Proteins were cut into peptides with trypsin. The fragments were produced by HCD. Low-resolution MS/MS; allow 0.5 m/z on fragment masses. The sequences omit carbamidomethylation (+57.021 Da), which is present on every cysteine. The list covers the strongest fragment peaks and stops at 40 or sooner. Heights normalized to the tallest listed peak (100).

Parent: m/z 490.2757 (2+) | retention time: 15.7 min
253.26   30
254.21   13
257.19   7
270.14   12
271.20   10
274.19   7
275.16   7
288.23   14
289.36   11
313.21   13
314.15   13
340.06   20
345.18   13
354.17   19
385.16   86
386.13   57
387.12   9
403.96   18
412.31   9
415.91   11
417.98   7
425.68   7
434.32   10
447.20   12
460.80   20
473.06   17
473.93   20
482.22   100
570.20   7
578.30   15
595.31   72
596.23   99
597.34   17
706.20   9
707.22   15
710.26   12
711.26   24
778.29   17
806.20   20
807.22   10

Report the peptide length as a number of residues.
8 amino acid residues.

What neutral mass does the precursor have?
Result 978.537 Da; calc: (m/z − 1.00728) × 2.

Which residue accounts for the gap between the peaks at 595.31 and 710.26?
The peaks are 114.95 apart, matching aspartate (D) with residue mass 115.03.

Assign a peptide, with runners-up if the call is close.
LRDPSHVR
Chance of being right: 95%

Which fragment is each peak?
482.22: b4 | 385.16: b3 | 595.31: y5 | 578.30: y5-NH3 | 270.14: b2 | 710.26: y6 | 706.20: b6 | 257.19: y2-NH3 | 274.19: y2

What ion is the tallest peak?
It is b4 at m/z 482.22: the first 4 residues (LRDP), charge 1+.

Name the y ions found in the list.
y2, y5 and y6.

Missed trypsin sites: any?
Number missed: 1, directly after R2.